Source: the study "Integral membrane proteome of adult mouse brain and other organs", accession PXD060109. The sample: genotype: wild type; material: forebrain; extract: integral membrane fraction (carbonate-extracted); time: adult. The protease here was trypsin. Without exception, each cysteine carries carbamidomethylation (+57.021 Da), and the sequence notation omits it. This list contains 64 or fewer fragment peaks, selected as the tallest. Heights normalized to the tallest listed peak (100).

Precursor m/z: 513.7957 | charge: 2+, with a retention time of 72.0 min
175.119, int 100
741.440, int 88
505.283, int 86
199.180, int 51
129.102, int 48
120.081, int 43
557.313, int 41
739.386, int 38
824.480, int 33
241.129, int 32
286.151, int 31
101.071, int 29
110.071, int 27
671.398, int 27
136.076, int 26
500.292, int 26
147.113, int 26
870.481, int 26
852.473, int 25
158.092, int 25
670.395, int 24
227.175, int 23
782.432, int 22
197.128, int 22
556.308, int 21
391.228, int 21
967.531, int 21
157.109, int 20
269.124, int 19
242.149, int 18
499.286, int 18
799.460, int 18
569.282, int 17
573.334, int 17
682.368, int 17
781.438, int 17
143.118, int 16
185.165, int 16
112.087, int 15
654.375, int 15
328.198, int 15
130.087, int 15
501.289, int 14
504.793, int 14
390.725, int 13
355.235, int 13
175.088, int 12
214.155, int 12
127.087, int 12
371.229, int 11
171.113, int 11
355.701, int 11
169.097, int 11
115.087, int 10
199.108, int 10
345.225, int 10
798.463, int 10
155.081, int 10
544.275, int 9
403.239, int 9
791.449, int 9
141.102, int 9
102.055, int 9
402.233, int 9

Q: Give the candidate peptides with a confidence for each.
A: REPWIGLR
Confidence: 0.99

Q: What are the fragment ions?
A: 102.06: imm E, 112.09: imm R-NH3, 157.11: y1-H2O, 158.09: y1-NH3, 175.12: y1, 269.12: b2-NH3, 286.15: b2, 328.20: y3-NH3, 345.23: y3, 371.23: y6^2, 504.79: precursor-H2O^2, 505.28: precursor-NH3^2, 569.28: b4, 654.38: a5, 682.37: b5, 739.39: b6, 741.44: y6, 824.48: a7, 852.47: b7, 870.48: y7
Likely also present: ILQLGPPGTK, charge 2, m/z 512.31; its peaks: 147.11: y1, 227.18: b2, 355.24: b3, 402.23: y4, 499.29: y5, 556.31: y6